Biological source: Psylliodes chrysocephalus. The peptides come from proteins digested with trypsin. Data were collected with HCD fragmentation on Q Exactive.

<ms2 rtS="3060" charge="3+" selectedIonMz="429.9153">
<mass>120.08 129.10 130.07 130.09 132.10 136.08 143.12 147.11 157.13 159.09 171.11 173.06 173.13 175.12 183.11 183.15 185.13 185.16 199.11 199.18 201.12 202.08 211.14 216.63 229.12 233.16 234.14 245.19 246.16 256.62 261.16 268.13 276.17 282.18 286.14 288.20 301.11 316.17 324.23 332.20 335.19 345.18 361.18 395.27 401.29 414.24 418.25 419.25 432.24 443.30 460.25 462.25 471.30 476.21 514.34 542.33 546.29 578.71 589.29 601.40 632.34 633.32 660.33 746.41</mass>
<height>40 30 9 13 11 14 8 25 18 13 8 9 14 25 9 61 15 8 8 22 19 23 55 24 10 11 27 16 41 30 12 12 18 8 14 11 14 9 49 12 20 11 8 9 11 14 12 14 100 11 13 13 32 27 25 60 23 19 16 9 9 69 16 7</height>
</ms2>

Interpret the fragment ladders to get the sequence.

From precursor m/z 429.9153 and charge 3+, the neutral mass comes to 1286.724 Da.

y ions in order from the C-terminus, measured from water plus a proton (19.018):
y1 147.11: +128.09 = K
y2 234.14: +87.03 = S
y3 335.19: +101.05 = T
y4 432.24: +97.05 = P
y5 546.29: +114.05 = N
y6 633.32: +87.03 = S
Remainder from the last y ion to MH+: 654.41 = a gap of unknown composition

Starting from a proton (1.007), the b series reads from the N-terminus:
b2 211.14: +210.13 = possibly L/I + P (order not shown)
b3 324.23: +113.09 = L/I
b4 471.30: +147.07 = F
b5 542.33: +71.03 = A

Joining the ladders at b 542.33 and y 633.32: 113.09 = L/I

The steps fix [210.13]LFALSNPTSK, where a mass stands for residues that they leave open. I and L are not distinguished.

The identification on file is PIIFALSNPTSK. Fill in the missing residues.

210.13 Da is PI, whose residues add up to 210.137.
The peptide's calculated mass is 1286.723 Da.

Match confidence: high, 99%
Peak assignments:
m/z 432.24: y4
m/z 633.32: y6
m/z 183.15: a2
m/z 542.33: b5
m/z 211.14: b2
m/z 324.23: b3
m/z 120.08: imm F
m/z 471.30: b4
m/z 129.10: y1-H2O
m/z 234.14: y2
m/z 147.11: y1
m/z 514.34: a5
m/z 216.63: y4²⁺
m/z 202.08: SN internal
m/z 546.29: y5
m/z 335.19: y3
m/z 201.12: LS internal
m/z 157.13: AL-CO internal
m/z 185.13: AL internal
m/z 286.14: PTS internal
m/z 173.13: LS-CO internal
m/z 130.09: y1-NH3
m/z 159.09: y3-H2O²⁺
m/z 332.20: IFA internal
m/z 268.13: PTS-H2O internal
m/z 261.16: IF internal
m/z 443.30: a4
m/z 233.16: IF-CO internal
m/z 183.11: LS-H2O internal
m/z 171.11: PT-CO internal
m/z 199.11: PT internal